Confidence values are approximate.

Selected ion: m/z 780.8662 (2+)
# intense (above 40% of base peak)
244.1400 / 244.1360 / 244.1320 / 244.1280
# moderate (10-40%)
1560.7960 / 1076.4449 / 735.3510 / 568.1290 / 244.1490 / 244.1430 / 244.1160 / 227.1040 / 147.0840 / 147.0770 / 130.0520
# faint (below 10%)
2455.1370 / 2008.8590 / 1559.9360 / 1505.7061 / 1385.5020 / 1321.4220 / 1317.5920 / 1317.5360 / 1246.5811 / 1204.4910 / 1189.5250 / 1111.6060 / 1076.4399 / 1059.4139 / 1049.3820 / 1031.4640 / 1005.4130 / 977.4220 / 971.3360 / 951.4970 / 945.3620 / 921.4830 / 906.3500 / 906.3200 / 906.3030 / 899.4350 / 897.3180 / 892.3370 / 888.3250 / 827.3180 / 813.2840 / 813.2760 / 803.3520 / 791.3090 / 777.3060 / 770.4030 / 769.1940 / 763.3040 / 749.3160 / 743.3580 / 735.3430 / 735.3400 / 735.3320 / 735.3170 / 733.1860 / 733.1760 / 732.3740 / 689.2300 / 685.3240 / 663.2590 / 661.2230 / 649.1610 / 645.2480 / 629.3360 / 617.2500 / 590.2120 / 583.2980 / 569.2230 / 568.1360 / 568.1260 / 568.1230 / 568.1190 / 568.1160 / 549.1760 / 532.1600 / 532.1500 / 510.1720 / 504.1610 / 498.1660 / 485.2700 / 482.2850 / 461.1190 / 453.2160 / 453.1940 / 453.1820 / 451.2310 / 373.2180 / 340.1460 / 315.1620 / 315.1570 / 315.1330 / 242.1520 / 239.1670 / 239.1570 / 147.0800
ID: IDNDGFEDVAIGAPQ
Confidence: 99%
Mods: none | Molecular formula: C67H101N17O26 | Error: +4.8 ppm | Intensity explained: 26% | Bonds covered: 9 of 14 | Protein: Integrin alpha-4 (ITGA4, P13612) | Species: Homo sapiens | Order not fixed by the main ion series: I1-F6
Ions assigned:
mz,ion
130.05,y1-NH3+
147.08,y1+
227.10,y2-NH3+
244.13,y2+
315.16,y3+
485.27,y5+
645.25,b6-NH3+
770.40,y8+
791.31,b7+
888.33,b8-H2O+
899.44,y9+
906.35,b8+
977.42,a9+
1005.41,b9+
1059.41,b10-NH3+
1076.44,b10+
1189.53,b11+
1246.58,b12+
1317.59,b13+

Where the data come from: Species: Homo sapiens. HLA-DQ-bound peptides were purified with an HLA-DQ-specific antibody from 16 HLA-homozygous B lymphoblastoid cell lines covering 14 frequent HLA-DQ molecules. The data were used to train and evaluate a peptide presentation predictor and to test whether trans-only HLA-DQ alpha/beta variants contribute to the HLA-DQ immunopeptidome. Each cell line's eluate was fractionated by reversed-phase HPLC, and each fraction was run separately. Sample conditions: run type: fraction series; strain: IHW09084; material: HLA-homozygous B lymphoblastoid cells; medium: RPMI with 15% fetal bovine serum and sodium pyruvate; extract: HLA-DQ-bound peptides (SPVL3 antibody affinity eluate); fraction: RP-HPLC fraction 21. Enzyme: none (no digestion step). The mass spectrometer was TripleTOF 5600.